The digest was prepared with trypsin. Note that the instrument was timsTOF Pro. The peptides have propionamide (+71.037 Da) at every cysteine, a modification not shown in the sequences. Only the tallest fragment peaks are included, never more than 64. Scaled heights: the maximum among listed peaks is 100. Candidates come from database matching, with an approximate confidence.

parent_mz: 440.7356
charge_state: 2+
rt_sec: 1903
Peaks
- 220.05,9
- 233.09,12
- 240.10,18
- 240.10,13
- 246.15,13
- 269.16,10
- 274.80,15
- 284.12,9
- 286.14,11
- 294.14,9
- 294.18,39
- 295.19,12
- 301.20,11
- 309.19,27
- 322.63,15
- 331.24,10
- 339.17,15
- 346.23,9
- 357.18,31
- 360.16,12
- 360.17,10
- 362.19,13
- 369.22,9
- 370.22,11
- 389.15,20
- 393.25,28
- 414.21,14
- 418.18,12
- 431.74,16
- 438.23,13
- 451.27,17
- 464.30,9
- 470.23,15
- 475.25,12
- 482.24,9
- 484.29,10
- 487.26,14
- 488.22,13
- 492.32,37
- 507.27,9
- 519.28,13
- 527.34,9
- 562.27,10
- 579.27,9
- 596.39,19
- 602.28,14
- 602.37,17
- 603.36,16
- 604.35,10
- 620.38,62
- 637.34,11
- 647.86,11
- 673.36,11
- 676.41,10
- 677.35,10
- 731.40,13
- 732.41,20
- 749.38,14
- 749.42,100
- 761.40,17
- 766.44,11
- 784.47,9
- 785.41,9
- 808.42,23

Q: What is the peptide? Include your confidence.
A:
- MEQVVFK [98%]

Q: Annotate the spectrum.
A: 749.42 y6+; 620.38 y5+; 294.18 y2+; 492.32 y4+; 357.18 internal EQV; 393.25 y3+; 732.41 y6-NH3+; 389.15 b3+; 603.36 y5-NH3+; 431.74 parent-H2O++; 339.17 internal EQV-H2O; 488.22 b4+; 731.40 y6-H2O+; 233.09 a2+

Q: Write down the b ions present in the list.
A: b3 and b4.

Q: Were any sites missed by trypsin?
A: The peptide contains none.

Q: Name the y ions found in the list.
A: y2, y3, y4, y5 and y6.